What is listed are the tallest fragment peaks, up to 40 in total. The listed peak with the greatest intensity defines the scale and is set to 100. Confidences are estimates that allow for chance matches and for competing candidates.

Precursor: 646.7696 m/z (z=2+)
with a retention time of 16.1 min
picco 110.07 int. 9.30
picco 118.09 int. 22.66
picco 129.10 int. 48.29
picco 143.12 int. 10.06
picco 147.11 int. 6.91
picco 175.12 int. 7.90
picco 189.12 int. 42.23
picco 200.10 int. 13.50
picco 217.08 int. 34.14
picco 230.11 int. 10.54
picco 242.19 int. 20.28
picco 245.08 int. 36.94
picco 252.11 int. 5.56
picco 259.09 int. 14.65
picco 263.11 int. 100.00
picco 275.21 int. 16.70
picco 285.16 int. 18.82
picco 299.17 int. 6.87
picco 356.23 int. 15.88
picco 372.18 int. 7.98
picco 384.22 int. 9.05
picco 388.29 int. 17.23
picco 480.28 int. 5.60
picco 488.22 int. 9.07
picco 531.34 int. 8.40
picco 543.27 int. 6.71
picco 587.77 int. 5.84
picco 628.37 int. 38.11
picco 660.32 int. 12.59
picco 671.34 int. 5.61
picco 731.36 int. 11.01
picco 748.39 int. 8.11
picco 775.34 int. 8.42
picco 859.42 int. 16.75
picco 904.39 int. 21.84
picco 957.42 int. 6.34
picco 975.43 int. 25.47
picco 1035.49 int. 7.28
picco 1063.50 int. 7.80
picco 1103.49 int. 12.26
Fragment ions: 147.11 y1+ +K, 252.11 b2+ +HN, 129.10 y1-H2O+, 110.07 imm H
Best candidate: HNAYC(cam)C(cam)PGWK
How sure: tentative

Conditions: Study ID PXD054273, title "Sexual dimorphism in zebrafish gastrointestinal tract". The sample material stems from Danio rerio. Experimental condition: material: gastrointestinal tract. The protein sample was treated with trypsin for digestion. Acquisition: HCD on Q Exactive HF.